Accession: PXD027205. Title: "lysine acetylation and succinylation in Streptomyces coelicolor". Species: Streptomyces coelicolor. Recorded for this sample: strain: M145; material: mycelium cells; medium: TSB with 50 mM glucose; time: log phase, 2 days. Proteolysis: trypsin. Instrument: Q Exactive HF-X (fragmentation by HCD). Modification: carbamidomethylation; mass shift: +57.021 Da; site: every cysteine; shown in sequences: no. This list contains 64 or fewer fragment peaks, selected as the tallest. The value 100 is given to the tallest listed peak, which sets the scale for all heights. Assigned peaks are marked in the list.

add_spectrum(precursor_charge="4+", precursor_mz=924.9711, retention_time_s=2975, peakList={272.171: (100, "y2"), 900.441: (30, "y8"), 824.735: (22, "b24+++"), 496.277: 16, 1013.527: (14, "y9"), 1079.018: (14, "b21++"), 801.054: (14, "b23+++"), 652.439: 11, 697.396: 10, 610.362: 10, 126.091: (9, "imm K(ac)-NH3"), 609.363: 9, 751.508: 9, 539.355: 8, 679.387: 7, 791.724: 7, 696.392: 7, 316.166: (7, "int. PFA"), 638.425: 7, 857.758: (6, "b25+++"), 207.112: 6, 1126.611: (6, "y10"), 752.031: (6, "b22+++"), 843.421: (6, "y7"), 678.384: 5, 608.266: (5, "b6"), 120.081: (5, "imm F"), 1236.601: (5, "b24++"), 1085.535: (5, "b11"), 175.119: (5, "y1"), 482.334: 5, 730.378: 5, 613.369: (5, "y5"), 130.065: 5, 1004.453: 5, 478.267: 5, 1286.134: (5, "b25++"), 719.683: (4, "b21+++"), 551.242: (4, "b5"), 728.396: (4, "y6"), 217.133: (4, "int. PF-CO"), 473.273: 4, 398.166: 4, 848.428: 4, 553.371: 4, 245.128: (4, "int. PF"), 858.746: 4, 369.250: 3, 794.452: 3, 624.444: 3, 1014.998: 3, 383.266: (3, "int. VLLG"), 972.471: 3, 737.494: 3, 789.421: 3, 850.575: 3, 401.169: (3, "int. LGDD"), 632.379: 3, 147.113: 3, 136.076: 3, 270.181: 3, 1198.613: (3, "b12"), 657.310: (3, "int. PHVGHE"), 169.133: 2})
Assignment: (pyro)-QGDPK(ac)GLGHAVLCAAPHVGHEPFAVLLGDDLIDPR
Chance of being right: 90%
Mods: cyclisation to pyroglutamate on the N-terminus and acetylation on K5
Formula: C165H254N46O49S
Error: +0.9 ppm
Explained intensity: 61%
Bonds covered: 16 of 34
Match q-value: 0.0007
Protein match: UTP--glucose-1-phosphate uridylyltransferase (gtaB, Q9RKA6)
Organism: Streptomyces coelicolor
Precursor neutral mass: 3695.855 Da
Stretches of unproven order: Q1-K5, L7-V11, C13-E21, L31-D33